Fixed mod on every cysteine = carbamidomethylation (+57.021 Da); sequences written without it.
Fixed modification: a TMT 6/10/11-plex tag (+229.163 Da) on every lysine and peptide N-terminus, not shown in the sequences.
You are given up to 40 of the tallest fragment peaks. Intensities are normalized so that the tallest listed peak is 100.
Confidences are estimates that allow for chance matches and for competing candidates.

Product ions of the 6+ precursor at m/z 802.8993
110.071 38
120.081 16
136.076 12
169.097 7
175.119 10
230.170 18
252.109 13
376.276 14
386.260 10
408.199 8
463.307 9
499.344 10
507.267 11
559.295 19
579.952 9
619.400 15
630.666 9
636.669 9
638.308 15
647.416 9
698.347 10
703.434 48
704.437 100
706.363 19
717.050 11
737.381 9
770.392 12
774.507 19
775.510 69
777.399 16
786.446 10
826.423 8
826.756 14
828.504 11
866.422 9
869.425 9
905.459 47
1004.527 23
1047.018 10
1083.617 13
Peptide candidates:
#1 ILYHSSFSVMKENPSANYTTMMKEEMDHSVSPFMR	weak, 60%
Measured neutral mass: 4811.352 Da
Peaks accounted for: H immonium (110.071) | F immonium (120.081) | Y immonium (136.076) | y1+ (175.119) | tag ion (230.170) | b3+ (619.400)

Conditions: Sample: Mus musculus. Conditions of this sample: strain: C57BL/6N; sex: male and female mixed in TMT set. The digest was prepared with trypsin. Spectra from Orbitrap Exploris 240, fragmentation method HCD.